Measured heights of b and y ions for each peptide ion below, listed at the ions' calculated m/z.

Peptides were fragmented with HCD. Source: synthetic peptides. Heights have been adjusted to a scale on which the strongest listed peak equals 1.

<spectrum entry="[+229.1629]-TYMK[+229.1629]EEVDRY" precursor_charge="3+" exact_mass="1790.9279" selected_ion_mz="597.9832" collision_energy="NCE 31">
<mass_to_charge>182.0812 331.2179 338.1823 453.2092 491.7934 494.2812 552.2776 556.3148 584.3140 620.8360 625.3217 649.8342 670.3702 681.3203 727.8837 731.3659 1298.6613</mass_to_charge>
<height>0.64 0.09 0.49 0.02 0.12 0.07 0.12 0.26 0.05 0.52 0.03 0.11 0.24 0.08 1.00 0.16 0.05</height>
<ann>"y1" "b1" "y2" "y3" "b4^2+" "b2" "y4" "b5^2+" "y7^2+" "b6^2+" "b3" "y8^2+" "b7^2+" "y5" "b8^2+" "y9^2+" "y8"</ann>
</spectrum>

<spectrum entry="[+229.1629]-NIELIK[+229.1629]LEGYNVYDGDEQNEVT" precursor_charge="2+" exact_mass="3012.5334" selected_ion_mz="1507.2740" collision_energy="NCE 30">
<mass_to_charge>344.2131 457.2972 586.3398 590.2780 699.4238 812.5079 873.5137 891.3690 923.0479 1004.5796 1006.3960 1062.0930 1090.6038 1148.1173 1169.4594 1169.7659 1212.6385 1276.6678 1282.8499 1333.6893 1398.2106 1411.8925 1447.7449 1468.9139 1602.6554 1631.9773 1746.0201 1845.0886</mass_to_charge>
<height>0.12 0.08 0.16 0.04 0.15 0.20 0.13 0.05 0.19 0.17 0.02 1.00 0.06 0.56 0.06 0.25 0.20 0.29 0.18 0.25 0.60 0.26 0.33 0.04 0.02 0.07 0.05 0.06</height>
<ann>"b1" "b2" "b3" "y5" "b4" "b5" "b11^2+" "y8" "b12^2+" "b13^2+" "y9" "b14^2+" "b15^2+" "b16^2+" "y10" "b6" "b17^2+" "b18^2+" "b7" "b19^2+" "b20^2+" "b8" "b21^2+" "b9" "y14" "b10" "b11" "b12"</ann>
</spectrum>

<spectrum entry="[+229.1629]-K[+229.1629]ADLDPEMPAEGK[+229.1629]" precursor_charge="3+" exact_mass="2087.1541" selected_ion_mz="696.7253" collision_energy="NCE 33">
<mass_to_charge>365.7185 376.2757 387.2497 431.2387 433.2972 443.7917 501.3052 549.8316 562.3398 614.3529 633.3769 679.8732 730.4297 773.4922 861.4702 1001.6031 1087.5656 1227.6985 1358.7390</mass_to_charge>
<height>0.11 0.04 0.20 0.01 0.14 0.04 1.00 0.04 0.11 0.41 0.09 0.15 0.43 0.03 0.07 0.17 0.22 0.05 0.04</height>
<ann>"y5^2+" "y1" "b3^2+" "y6^2+" "y2" "b4^2+" "b5^2+" "b6^2+" "y3" "b7^2+" "y4" "b8^2+" "y5" "b3" "y6" "b5" "y8" "b7" "b8"</ann>
</spectrum>

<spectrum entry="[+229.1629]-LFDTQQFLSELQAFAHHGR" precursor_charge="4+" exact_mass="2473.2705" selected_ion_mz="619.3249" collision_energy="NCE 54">
<mass_to_charge>175.1190 232.1404 253.6328 289.1513 343.2543 362.6855 369.1993 490.3227 506.2582 577.2953 605.3496 706.3973 724.3638 795.4009 834.4559 923.4595 962.5145 1036.5436 1252.6182</mass_to_charge>
<height>0.18 0.19 0.02 0.01 0.72 0.01 0.22 0.43 0.13 0.13 1.00 0.13 0.13 0.14 0.08 0.06 0.03 0.04 0.01</height>
<ann>"y1" "y2" "y4^2+" "y5^2+" "b1" "y6^2+" "y3" "b2" "y4" "y5" "b3" "b4" "y6" "y7" "b5" "y8" "b6" "y9" "y11"</ann>
</spectrum>

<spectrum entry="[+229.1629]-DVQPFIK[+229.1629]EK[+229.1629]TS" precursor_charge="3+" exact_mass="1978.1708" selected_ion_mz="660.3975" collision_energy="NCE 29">
<mass_to_charge>106.0499 345.1971 444.2656 525.8316 564.3555 572.3242 582.3737 643.8973 669.3769 693.3980 704.4342 708.4186 768.4635 816.4453 817.9977 929.5294 1050.6559 1407.8612</mass_to_charge>
<height>0.01 0.86 0.50 0.21 0.33 1.00 0.28 0.32 0.04 0.19 0.96 0.26 0.18 0.08 0.27 0.04 0.11 0.05</height>
<ann>"y1" "b1" "b2" "y5^2+" "y3" "b3" "y6^2+" "b7^2+" "b4" "y4" "y8^2+" "b8^2+" "y9^2+" "b5" "y10^2+" "b6" "y5" "y8"</ann>
</spectrum>

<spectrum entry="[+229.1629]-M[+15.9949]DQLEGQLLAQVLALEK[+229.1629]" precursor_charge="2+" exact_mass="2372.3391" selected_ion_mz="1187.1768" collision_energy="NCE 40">
<mass_to_charge>376.2757 377.2056 492.2325 505.3183 618.4024 620.2911 689.4395 733.3752 802.5236 862.4178 901.5920 919.4393 1029.6505 1047.4978 1100.6876 1160.5819 1213.7717 1273.6660 1326.8558 1344.7031 1454.9144 1472.7616 1511.9358 1571.8301 1640.9784 1754.0625 1882.1211 1997.1481</mass_to_charge>
<height>1.00 0.10 0.23 0.70 0.69 0.20 0.80 0.14 0.69 0.19 0.38 0.05 0.27 0.32 0.48 0.18 0.30 0.11 0.16 0.07 0.05 0.06 0.16 0.02 0.09 0.04 0.03 0.02</height>
<ann>"y1" "b1" "b2" "y2" "y3" "b3" "y4" "b4" "y5" "b5" "y6" "b6" "y7" "b7" "y8" "b8" "y9" "b9" "y10" "b10" "y11" "b11" "y12" "b12" "y13" "y14" "y15" "y16"</ann>
</spectrum>

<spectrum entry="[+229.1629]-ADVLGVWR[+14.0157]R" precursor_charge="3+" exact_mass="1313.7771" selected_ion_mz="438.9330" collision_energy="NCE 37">
<mass_to_charge>175.1190 266.1612 301.2073 315.6953 344.2061 345.2357 400.7481 416.2343 450.2823 507.7958 515.3027 531.3150 570.8400 628.3867 630.3834 685.4082 687.4049 784.4766 800.4890</mass_to_charge>
<height>0.37 0.03 0.07 0.03 0.05 0.02 0.05 1.00 0.33 0.05 0.87 0.13 0.04 0.11 0.03 0.23 0.06 0.09 0.04</height>
<ann>"y1" "y3^2+" "b1" "y4^2+" "y5^2+" "y2" "y6^2+" "b2" "y7^2+" "y8^2+" "b3" "y3" "b8^2+" "b4" "y4" "b5" "y5" "b6" "y6"</ann>
</spectrum>

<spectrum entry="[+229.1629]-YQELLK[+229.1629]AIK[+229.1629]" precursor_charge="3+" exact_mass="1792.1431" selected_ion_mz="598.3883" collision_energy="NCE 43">
<mass_to_charge>376.2757 393.2336 459.3311 489.3598 515.8730 521.2921 560.3969 572.4151 617.3840 636.9364 650.3347 652.9026 700.9657 709.4446 763.4188 876.5028 917.6548 1030.7389 1143.8229</mass_to_charge>
<height>1.00 0.53 0.20 0.45 0.21 0.38 0.70 0.28 0.42 0.20 0.64 0.38 0.26 0.14 0.38 0.30 0.11 0.05 0.03</height>
<ann>"y1" "b1" "y4^2+" "y2" "y5^2+" "b2" "y3" "y6^2+" "b6^2+" "y7^2+" "b3" "b7^2+" "y8^2+" "b8^2+" "b4" "b5" "y4" "y5" "y6"</ann>
</spectrum>

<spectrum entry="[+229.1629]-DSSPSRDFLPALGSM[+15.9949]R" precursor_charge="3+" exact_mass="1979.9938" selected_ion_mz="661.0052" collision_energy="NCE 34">
<mass_to_charge>175.1190 345.1971 374.1945 430.2272 430.7366 432.2292 487.7407 519.2612 561.2749 561.7842 616.3140 617.8169 666.3433 701.8618 703.3460 747.3818 758.4039 786.9146 818.9092 830.4306</mass_to_charge>
<height>0.50 0.33 0.17 0.33 0.08 0.08 1.00 0.33 0.25 0.17 0.08 0.67 0.17 0.58 0.08 0.33 0.33 0.83 0.08 0.25</height>
<ann>"y1" "b1" "y7^2+" "b6^2+" "y8^2+" "b2" "b7^2+" "b3" "b8^2+" "y10^2+" "b4" "b9^2+" "b10^2+" "b11^2+" "b5" "y7" "b12^2+" "b13^2+" "y15^2+" "b14^2+"</ann>
</spectrum>

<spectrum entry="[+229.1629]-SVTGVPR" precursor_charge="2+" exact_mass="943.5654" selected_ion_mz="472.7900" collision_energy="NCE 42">
<mass_to_charge>175.1190 272.1717 317.2022 371.2401 416.2707 428.2616 517.3184 529.3093 574.3398 628.3777 673.4082</mass_to_charge>
<height>0.41 0.37 0.25 0.02 0.17 0.07 0.20 0.10 1.00 0.11 0.24</height>
<ann>"y1" "y2" "b1" "y3" "b2" "y4" "b3" "y5" "b4" "y6" "b5"</ann>
</spectrum>